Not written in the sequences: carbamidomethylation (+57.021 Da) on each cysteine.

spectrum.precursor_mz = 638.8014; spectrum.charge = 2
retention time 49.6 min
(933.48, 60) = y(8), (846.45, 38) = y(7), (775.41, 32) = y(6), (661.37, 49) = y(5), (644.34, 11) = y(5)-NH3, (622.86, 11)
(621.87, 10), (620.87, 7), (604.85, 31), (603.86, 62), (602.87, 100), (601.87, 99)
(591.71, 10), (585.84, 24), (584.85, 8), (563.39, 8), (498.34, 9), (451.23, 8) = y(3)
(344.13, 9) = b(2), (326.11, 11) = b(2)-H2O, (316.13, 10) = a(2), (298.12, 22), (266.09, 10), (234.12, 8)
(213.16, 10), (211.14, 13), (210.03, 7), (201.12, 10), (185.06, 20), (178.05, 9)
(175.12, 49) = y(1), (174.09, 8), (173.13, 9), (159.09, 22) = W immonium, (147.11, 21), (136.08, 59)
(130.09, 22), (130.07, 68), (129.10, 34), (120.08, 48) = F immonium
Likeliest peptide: (ac)-DWSANPLFER - confident, 99%
Mods: acetylation on the N-terminus
Elemental formula: C58H81N15O18
Calculated monoisotopic mass: 1275.5884 Da
Precursor error: -0.1 ppm
Explained intensity: 33%
Cleavages seen: 6 of 9
Species: Homo sapiens
Residues the ladder does not order: D1-W2, P6-L7, F8-E9

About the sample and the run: The sample under study is from Homo sapiens. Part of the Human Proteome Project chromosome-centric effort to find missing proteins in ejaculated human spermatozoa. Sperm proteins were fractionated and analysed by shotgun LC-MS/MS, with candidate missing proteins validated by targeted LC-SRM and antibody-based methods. Experimental condition: material: ejaculated spermatozoa. Protein digestion was performed with trypsin. The peptide ions were fragmented by HCD.